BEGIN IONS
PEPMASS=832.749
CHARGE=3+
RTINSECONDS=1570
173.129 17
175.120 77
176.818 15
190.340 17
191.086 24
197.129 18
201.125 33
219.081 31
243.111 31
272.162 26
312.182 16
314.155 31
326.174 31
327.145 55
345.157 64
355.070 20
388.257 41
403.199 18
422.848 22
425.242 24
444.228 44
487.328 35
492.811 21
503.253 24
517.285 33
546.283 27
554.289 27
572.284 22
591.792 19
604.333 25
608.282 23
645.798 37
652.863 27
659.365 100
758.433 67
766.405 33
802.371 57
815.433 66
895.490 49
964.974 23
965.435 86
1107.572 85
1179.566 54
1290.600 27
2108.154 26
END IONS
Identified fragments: 175.120: y1 +R, 312.182: y2 +H, 546.283: y4 +AY, 659.365: y5 +I, 758.433: y6 +V, 895.490: y7 +H, 1107.572: y9 +PD, 554.289: y9(2+), 766.405: y13(2+), 219.081: b2 +MS, 403.199: b4 +IA, 965.435: b10, 1290.600: b13 +PLD, 645.798: b13(2+), 314.155: b3-18, 191.086: a2, 173.129: internal SI-28, 197.129: internal VP, 201.125: internal SI, 272.162: internal SIA, 326.174: internal PLD, 425.242: internal PLDV
Call: MSIASSHGGHPLDVPDHVIAYHR
Confidence: 99%
Other contenders: none
Matched intensity: 54%
Measured neutral mass: 2495.225 Da
Order not shown by the fragments: M1-S2, I3-A4, S5-H10, P11-D13, P15-D16, A20-Y21

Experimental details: The sample was taken from Mus musculus. The study characterises proteins bound to LINE-1 ORF1p in testes of piRNA-deficient Maelstrom null mice, where ORF1p forms cytoplasmic aggregates in spermatocytes. Anti-ORF1p co-immunoprecipitations were compared with beads-only and IgG isotype controls in two independent experiments. The design also includes higher-stringency washes (300 mM KCl) and RNase treatment of extracts before immunoprecipitation. Experimental condition: strain: C57BL/6; material: testis extract; genotype: Mael knockout; time: 3 months of age; treatment: anti-ORF1p immunoprecipitation; rnase treatment: none. Protease for the digest: trypsin. These are HCD spectra acquired on Q Exactive.